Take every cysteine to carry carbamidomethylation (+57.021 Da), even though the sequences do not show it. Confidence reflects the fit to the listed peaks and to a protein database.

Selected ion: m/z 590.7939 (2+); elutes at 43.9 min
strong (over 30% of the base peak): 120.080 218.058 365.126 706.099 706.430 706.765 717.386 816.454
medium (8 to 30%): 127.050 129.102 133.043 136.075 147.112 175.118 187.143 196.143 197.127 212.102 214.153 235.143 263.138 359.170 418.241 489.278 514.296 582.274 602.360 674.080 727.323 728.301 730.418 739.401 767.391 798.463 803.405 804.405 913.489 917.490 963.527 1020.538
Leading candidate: CGFVDLNSLR (99%)
Monoisotopic mass: 1179.5706 Da
Error: +2.2 ppm
Matched intensity: 38%
Bond coverage: 7 of 9
From protein: Eukaryotic elongation factor 2 kinase (efk-1, O01991)
Organism: Caenorhabditis elegans
Matched peaks:
717.39	y6
816.45	y7
365.13	b3
120.08	imm F
218.06	b2
963.53	y8
602.36	y5
175.12	y1
489.28	y4
1020.54	y9
133.04	a1
582.27	parent-NH3++

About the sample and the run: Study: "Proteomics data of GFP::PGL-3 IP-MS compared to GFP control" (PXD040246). Sample: Caenorhabditis elegans. The sample: material: embryos; treatment: heat stress (26 °C); extract: GFP-Trap immunoprecipitation. The peptides come from proteins digested with trypsin. Spectra were recorded on Orbitrap Exploris 480 using HCD fragmentation.